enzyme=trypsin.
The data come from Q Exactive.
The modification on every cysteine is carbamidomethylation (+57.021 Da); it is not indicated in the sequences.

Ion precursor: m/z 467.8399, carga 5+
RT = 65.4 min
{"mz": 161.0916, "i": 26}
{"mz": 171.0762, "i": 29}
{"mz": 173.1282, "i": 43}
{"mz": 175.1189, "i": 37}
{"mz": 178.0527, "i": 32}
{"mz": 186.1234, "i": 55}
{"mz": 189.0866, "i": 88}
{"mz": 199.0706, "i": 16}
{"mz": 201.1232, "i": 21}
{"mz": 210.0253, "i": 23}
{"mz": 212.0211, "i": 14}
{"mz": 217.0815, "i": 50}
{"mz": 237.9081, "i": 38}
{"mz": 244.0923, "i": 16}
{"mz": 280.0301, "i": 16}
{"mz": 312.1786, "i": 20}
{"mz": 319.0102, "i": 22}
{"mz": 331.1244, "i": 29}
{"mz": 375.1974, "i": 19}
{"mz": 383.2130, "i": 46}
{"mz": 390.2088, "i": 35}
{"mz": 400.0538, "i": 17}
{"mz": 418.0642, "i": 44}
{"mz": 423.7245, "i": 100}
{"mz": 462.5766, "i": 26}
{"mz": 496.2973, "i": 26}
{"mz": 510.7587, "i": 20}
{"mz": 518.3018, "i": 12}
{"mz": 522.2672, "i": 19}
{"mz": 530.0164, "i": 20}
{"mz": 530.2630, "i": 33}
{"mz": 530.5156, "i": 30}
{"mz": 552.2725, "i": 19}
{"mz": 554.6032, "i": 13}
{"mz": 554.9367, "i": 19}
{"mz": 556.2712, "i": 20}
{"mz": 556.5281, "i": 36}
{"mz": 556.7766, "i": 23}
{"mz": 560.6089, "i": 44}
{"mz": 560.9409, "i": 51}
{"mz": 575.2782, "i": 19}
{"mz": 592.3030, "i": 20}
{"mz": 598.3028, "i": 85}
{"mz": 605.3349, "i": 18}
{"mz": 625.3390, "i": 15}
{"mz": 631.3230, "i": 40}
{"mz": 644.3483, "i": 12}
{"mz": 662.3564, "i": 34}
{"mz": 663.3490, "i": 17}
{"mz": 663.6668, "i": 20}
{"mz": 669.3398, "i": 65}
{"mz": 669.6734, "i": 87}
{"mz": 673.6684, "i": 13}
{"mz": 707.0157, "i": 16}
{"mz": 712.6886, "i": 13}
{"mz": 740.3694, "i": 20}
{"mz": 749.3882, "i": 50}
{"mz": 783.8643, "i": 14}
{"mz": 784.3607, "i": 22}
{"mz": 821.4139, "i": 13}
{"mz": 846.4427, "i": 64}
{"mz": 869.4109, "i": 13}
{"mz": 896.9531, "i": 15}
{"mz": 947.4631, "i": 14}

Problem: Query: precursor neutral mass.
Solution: By the relation M = (m/z − 1.00728) × 5, M is 2334.163 Da.

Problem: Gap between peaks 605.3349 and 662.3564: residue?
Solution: Gap: 57.0215 | Match: glycine (G) | Residue mass: 57.0215

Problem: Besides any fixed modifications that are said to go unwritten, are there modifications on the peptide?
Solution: No, none to report.

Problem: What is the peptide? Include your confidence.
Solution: LSENVIDRMKESSPSGSKSQR
Confidence in the match: 99%

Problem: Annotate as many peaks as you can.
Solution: 173.1282 = a2; 175.1189 = y1; 201.1232 = b2; 331.1244 = int(SEN); 375.1974 = y7 2+; 390.2088 = y3; 423.7245 = y8 2+; 510.7587 = y10 2+; 518.3018 = y4; 522.2672 = y14 3+; 560.6089 = y15 3+; 560.9409 = y15 3+ M+1; 575.2782 = y11 2+; 598.3028 = y16 3+; 605.3349 = y5; 631.3230 = y17 3+; 644.3483 = y6-H2O; 662.3564 = y6; 669.3398 = y18 3+; 669.6734 = y18 3+ M+1; 749.3882 = y7; 846.4427 = y8; 896.9531 = y16 2+

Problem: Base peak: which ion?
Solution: mz=423.7245; ion=y8 2+; description=the last 8 residues (PSGSKSQR), charge 2+